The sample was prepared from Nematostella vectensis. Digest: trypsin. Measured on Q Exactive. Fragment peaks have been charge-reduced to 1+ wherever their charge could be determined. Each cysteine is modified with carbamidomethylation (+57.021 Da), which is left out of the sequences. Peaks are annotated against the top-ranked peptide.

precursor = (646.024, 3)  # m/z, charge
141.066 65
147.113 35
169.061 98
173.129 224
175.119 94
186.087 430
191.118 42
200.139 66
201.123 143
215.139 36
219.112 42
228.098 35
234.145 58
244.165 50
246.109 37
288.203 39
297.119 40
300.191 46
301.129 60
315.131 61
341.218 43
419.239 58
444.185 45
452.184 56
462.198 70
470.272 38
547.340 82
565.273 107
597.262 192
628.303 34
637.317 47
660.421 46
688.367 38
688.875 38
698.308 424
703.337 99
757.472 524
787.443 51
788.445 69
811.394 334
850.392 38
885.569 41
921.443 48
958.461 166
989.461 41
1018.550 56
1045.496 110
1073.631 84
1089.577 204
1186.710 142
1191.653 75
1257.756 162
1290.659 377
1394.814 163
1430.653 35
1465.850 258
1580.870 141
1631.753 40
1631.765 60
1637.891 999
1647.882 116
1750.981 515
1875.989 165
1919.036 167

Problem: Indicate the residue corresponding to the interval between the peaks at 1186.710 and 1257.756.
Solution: Difference 71.046, in line with alanine (A) (residue mass 71.037).

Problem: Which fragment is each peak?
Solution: [(175.119, "y1"), (419.239, "y3"), (547.340, "y4"), (660.421, "y5"), (757.472, "y6"), (885.569, "y7"), (1073.631, "y9"), (1186.710, "y10"), (1257.756, "y11"), (1394.814, "y12"), (1465.850, "y13"), (1580.870, "y14"), (1637.891, "y15"), (1750.981, "y16"), (186.087, "b2"), (169.061, "b2-NH3"), (1647.882, "b16-NH3")]

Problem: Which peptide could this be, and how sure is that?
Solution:
#1 ANIGDAHALGMKPLKFPR (confidence 99%)

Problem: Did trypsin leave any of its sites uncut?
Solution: It contains 1, located after K15.